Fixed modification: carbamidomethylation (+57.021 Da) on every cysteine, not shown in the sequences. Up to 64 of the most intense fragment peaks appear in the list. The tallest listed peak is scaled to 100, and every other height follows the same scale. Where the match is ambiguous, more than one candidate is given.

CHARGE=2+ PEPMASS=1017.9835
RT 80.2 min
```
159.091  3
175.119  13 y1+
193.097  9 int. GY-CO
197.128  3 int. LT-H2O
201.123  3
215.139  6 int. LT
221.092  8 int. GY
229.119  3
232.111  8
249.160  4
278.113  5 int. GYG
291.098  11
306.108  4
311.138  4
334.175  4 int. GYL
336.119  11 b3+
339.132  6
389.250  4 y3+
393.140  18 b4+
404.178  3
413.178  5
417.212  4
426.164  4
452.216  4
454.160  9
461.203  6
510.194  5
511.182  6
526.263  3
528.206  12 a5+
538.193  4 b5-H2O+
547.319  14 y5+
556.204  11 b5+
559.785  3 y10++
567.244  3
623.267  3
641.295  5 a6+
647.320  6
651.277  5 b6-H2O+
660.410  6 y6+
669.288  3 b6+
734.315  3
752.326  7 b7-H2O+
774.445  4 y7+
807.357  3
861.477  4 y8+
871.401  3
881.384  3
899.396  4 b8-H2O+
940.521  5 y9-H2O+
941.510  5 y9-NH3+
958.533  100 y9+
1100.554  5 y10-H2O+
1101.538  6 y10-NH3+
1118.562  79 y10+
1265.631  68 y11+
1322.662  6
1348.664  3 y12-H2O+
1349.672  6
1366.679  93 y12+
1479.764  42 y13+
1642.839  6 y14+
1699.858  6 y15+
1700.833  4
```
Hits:
* DGYGYLTFCPSNLGTTLR	99%
PTMs: only the fixed ones
Elemental formula: C90H135N23O29S
Theoretical neutral mass: 2033.9517 Da
Error: +0.4 ppm
Cleavages seen: 13 of 17
Protein match: Arginine kinase (DPMN_045310, A0A9D4I1A3)
Location: 669-686
Residues the ladder does not order: D1-Y3, G14-T15, T16-L17

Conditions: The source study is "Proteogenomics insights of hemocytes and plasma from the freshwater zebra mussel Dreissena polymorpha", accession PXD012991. The sample derives from Dreissena polymorpha. Enzymatic digestion was performed using trypsin. Instrument | Q Exactive.